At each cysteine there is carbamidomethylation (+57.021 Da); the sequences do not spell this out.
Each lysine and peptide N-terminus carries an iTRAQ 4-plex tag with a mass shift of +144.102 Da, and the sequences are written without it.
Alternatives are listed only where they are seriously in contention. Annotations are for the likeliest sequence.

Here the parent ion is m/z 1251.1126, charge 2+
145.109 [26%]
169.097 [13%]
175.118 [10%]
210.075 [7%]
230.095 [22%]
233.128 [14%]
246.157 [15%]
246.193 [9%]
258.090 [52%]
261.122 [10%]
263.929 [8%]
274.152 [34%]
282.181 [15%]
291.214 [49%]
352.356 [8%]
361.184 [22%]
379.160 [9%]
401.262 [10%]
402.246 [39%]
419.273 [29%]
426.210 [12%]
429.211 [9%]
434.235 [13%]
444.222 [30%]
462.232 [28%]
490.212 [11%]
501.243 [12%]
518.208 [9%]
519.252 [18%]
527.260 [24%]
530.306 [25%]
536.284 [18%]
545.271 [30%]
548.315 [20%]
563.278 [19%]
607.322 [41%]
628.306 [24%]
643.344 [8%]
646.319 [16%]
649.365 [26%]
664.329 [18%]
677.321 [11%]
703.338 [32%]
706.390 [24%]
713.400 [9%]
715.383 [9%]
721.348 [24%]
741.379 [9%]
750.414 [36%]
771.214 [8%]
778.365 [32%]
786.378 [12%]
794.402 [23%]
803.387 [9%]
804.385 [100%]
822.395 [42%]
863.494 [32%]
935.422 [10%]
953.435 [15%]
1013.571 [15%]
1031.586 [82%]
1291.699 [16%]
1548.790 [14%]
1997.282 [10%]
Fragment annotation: 804.385 -> b7-H2O, 1031.586 -> y8, 258.090 -> int(PC), 291.214 -> y1, 822.395 -> b7, 402.246 -> y2-NH3, 750.414 -> y5, 274.152 -> b1, 703.338 -> b6-H2O, 863.494 -> y6, 444.222 -> b3-H2O, 545.271 -> b4-H2O, 419.273 -> y2, 462.232 -> b3, 649.365 -> y4, 145.109 -> cleaved tag, 530.306 -> y3-H2O, 721.348 -> b6, 794.402 -> a7, 361.184 -> b2, 230.095 -> int(PC-CO), 548.315 -> y3, 563.278 -> b4, 664.329 -> b5, 1291.699 -> y10, 646.319 -> b5-H2O, 246.157 -> a1, 953.435 -> b8, 282.181 -> int(PAL), 1013.571 -> y8-H2O, 233.128 -> int(PY-CO), 1548.790 -> y12, 169.097 -> int(PA), 434.235 -> a3, 935.422 -> b8-H2O, 401.262 -> y2-H2O, 261.122 -> int(PY), 429.211 -> int(PYPA), 518.208 -> int(PCPY), 643.344 -> int(PYPALT)
Interpretation: ESTTTGTMPCPYPALTTEQK
Confidence: firm
Chemical formula: C101[13C]6H173N25[15N]2O37S2 | Precursor error: +1.5 ppm | Intensity explained: 75% | Backbone bonds with an ion: 16 of 19 | Precursor neutral mass: 2500.211 Da | Residues whose order the peaks leave open: P9-C10, P11-Y12, P13-A14

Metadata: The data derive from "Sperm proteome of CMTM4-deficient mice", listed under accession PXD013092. The material is from Mus musculus. Sample details: material: sperm; itraq mix: Cmtm4 knockout and wild type. The protease here was trypsin. Spectra were acquired on Q Exactive.